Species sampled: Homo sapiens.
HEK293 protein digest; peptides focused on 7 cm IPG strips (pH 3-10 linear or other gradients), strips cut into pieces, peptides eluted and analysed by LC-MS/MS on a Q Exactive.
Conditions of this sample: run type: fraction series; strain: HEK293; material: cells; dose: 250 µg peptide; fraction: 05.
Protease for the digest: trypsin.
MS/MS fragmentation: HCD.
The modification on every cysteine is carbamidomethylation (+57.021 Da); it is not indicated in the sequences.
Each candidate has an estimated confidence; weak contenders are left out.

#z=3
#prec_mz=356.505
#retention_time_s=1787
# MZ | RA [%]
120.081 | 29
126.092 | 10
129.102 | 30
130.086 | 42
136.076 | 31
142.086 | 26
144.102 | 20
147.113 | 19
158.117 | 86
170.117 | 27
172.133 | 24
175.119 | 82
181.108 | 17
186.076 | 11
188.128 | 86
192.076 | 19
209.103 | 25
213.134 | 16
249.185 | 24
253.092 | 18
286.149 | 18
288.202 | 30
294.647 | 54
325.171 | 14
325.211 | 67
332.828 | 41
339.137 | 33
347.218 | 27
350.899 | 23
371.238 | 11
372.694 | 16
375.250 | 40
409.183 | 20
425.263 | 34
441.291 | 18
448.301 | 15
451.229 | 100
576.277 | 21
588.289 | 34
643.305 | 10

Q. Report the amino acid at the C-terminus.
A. R (arginine).

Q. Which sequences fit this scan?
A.
- AHDGVHFER (confidence 98%)

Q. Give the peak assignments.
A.
  120.08 imm F
  175.12 y1+
  181.11 a2+
  209.10 b2+
  286.15 y2-H2O+
  294.65 y4++
  332.83 y8+++
  372.69 y6++
  409.18 int. HDGV
  451.23 y3+
  588.29 y4+